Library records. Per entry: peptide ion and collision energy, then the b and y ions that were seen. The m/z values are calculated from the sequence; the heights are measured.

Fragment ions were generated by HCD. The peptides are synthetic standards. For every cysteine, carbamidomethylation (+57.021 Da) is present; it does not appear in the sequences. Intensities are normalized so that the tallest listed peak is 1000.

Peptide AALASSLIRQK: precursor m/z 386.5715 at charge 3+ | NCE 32
143.081/600 <b2>
147.113/158 <y1>
216.140/21 <y3++>
256.166/147 <b3>
272.682/32 <y4++>
275.171/53 <y2>
329.224/211 <y5++>
372.740/463 <y6++>
416.256/895 <y7++>
431.272/463 <y3>
451.775/695 <y8++>
508.317/158 <y9++>
543.835/42 <y10++>
544.357/863 <y4>
657.441/495 <y5>
744.473/705 <y6>
831.505/1000 <y7>
902.542/547 <y8>

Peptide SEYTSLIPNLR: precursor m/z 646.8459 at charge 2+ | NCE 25
175.119/20 <y1>
217.082/260 <b2>
380.145/150 <b3>
402.246/10 <y3>
481.193/110 <b4>
499.299/1000 <y4>
538.809/70 <y9++>
568.225/30 <b5>
612.383/420 <y5>
681.309/110 <b6>
725.467/250 <y6>
794.393/60 <b7>
812.499/430 <y7>
913.547/370 <y8>
1076.610/160 <y9>

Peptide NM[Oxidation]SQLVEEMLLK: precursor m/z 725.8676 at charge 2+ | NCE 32
147.113/490 <y1>
260.197/240 <y2>
262.086/1000 <b2>
349.118/120 <b3>
373.281/130 <y3>
504.321/200 <y4>
590.260/250 <b5>
633.364/210 <y5>
762.407/560 <y6>
861.475/830 <y7>
974.559/490 <y8>
1102.618/240 <y9>
1189.650/710 <y10>

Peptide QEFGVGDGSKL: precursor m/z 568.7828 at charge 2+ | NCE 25
132.102/50 <y1>
258.108/210 <b2>
260.197/70 <y2>
347.229/20 <y3>
404.250/160 <y4>
405.177/60 <b3>
440.232/190 <y9++>
462.198/20 <b4>
503.235/70 <b10++>
519.277/70 <y5>
561.267/40 <b5>
576.299/1000 <y6>
675.367/120 <y7>
732.389/350 <y8>
877.369/20 <b9>
879.457/410 <y9>
1008.500/40 <y10>